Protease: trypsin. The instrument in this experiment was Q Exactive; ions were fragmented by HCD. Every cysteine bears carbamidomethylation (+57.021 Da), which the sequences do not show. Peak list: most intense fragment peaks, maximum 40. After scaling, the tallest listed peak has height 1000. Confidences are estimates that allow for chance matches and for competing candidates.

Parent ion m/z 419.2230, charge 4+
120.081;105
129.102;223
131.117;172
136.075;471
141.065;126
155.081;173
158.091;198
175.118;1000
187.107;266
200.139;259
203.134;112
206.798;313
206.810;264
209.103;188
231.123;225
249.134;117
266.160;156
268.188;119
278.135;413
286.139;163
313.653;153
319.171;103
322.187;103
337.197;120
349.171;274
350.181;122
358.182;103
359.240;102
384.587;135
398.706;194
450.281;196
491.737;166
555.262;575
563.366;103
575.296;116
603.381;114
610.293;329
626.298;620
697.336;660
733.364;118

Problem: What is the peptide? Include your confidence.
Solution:
* KHALLEADVAAHQDR	99%

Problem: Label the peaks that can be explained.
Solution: 175.118 (y(1)); 697.336 (y(6)); 626.298 (y(5)); 555.262 (y(4)); 278.135 (y(4)++); 349.171 (y(6)++); 158.091 (y(1)-NH3); 450.281 (b(4)); 398.706 (y(7)++); 209.103 (internal HA); 491.737 (y(9)++); 286.139 (internal ADV); 266.160 (b(2)); 313.653 (y(5)++); 337.197 (b(3)); 249.134 (b(2)-NH3); 322.187 (internal HAL); 563.366 (b(5))

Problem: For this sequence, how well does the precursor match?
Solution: Calc. m/z 419.2234, error -1.0 ppm.